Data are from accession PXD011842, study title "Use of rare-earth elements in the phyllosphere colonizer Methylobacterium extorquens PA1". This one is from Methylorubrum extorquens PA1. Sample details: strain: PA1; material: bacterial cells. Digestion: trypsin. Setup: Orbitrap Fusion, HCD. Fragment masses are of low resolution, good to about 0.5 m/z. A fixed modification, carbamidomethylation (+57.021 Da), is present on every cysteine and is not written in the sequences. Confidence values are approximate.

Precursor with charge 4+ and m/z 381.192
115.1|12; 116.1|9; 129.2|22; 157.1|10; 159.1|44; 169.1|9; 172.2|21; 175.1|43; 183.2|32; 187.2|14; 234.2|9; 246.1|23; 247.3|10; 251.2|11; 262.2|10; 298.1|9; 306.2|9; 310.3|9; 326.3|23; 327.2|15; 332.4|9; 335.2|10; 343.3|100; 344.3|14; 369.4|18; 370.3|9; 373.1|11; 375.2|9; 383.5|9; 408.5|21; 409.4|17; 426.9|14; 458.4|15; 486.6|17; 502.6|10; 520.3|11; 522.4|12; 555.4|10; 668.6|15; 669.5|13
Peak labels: 175.1 [y1], 246.1 [y2], 343.3 [y3], 458.4 [y4], 335.2 [y6(2+)], 187.2 [b2], 169.1 [b2-H2O], 159.1 [a2], 668.6 [y11(2+) or y6]
First choice: DAIHCEKPIDPAR [0.99]
Modified residues: only the fixed ones
Molecular formula: C64H104N20O21S
Calculated mass: 1520.7406 Da
Explained intensity: 39%
Backbone bonds with an ion: 6 of 12
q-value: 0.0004
Species: Methylorubrum extorquens
Order not shown by the fragments: D1-A2, I3-K7, P8-I9